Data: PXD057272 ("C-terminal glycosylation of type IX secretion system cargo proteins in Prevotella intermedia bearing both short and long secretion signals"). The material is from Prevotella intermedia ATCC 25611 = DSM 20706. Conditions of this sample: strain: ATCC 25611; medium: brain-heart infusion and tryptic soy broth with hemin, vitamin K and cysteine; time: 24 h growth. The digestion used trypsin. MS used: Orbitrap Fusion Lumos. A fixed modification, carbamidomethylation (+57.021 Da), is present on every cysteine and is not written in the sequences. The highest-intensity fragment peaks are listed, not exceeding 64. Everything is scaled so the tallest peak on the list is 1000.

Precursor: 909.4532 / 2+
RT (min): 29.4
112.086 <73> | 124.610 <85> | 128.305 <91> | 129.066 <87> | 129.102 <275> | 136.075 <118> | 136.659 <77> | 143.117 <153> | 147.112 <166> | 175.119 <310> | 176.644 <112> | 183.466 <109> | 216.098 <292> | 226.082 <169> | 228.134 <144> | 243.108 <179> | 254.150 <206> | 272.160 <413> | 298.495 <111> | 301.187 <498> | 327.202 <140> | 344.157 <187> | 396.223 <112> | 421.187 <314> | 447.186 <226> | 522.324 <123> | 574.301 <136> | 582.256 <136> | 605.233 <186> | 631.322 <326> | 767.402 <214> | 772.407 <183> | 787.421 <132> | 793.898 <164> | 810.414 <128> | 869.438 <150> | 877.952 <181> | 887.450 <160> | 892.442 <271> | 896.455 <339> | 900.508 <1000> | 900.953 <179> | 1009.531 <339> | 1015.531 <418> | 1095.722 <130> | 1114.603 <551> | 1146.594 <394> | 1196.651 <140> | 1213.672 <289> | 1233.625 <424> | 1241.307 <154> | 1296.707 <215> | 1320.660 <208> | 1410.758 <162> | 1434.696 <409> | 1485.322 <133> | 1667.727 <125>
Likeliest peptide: TNQNM[Oxidation]VVDLRPICNK
Probability correct: 99%
Other candidates: none
Modifications: oxidation on M5
Molecular formula: C74H128N24O25S2
Monoisotopic mass: 1816.8924 Da
Bonds covered: 10 of 14
Organism: Prevotella intermedia
Residues the ladder does not order: T1-N2, N4-M5, P11-I12, C13-N14
What each peak is:
147.112,y1
421.187,y3
631.322,y5
787.421,y6
900.508,y7
1015.531,y8
1114.603,y9
1213.672,y10
216.098,b2
344.157,b3
605.233,b5
129.102,y1-H2O
1196.651,y10-NH3
1296.707,y11-CH4SO
1410.758,y12-CH4SO
112.086,imm. R-NH3
Probably co-isolated: GITINSSHIEYETAKR [z=2] - y1 175.119, b3 272.160, y6 767.402, b8 810.414, y8 1009.531, y9 1146.594, y10 1233.625, y11 1320.660, y12 1434.696